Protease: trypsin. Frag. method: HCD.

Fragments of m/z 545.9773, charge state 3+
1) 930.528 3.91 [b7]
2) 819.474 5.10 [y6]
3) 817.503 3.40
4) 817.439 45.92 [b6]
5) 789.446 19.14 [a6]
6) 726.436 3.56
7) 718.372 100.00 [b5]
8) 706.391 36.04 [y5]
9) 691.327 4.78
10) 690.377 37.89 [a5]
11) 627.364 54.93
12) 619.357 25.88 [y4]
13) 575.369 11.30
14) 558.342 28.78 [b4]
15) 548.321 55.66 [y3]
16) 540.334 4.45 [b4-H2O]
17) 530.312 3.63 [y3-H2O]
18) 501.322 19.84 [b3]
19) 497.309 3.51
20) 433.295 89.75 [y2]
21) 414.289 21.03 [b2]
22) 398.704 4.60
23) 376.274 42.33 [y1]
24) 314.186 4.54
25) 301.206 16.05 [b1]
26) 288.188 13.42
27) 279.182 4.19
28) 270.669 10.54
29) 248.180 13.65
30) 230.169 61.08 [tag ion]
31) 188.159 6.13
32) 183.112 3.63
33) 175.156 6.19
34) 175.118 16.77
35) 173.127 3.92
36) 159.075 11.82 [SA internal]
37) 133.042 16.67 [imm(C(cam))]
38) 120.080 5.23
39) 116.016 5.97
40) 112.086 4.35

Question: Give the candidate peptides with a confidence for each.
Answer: [+229.1629]-AISGC[+57.0215]VLSADGK[+229.1629]
Probability correct: 0.99

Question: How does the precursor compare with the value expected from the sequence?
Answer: The theoretical value, m/z 545.9762, yields a relative error of +2.0 ppm.

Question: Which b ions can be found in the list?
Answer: b1, b2, b3, b4, b5, b6 and b7.